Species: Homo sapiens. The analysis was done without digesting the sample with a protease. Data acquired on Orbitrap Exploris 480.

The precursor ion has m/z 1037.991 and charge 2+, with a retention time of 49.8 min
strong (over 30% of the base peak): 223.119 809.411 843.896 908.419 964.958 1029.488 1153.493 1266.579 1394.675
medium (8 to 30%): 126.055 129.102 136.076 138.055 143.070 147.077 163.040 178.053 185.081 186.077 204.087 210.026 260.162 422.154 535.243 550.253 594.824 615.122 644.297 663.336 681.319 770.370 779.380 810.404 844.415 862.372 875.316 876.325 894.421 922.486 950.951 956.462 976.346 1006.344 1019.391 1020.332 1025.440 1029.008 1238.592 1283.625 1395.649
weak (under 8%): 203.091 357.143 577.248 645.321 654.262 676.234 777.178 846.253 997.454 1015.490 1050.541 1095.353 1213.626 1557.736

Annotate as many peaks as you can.
1266.579 (b11); 964.958 (b16^2); 908.419 (b15^2); 1153.493 (b10); 1029.488 (p-17^2); 1394.675 (b12); 809.411 (y6); 843.896 (b14^2); 1025.440 (b9); 779.380 (b13^2); 1238.592 (a11); 862.372 (b8); 147.077 (y1); 644.297 (b6); 681.319 (y5); 136.076 (immonium Y); 422.154 (internal YEE); 535.243 (internal YEEL); 260.162 (y2); 550.253 (internal KYEE); 922.486 (y7); 770.370 (b13-18^2); 956.462 (b16-17^2); 1050.541 (y8); 1557.736 (b13); 577.248 (b10^2); 1213.626 (y9)

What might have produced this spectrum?
SRAEAESMYQIKYEELQ
ID confidence: firm, 99%

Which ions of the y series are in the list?
y1, y2, y5, y6, y7, y8 and y9.

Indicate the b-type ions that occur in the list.
b6, b8, b9, b10, b11, b12, b13, b14, b15 and b16.

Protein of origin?
Keratin, type II cytoskeletal 8 (KRT8, P05787), residues 274 to 290.

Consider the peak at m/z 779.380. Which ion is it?
Identity of m/z 779.380: b13^2 - the first 13 residues (SRAEAESMYQIKY), charge 2+.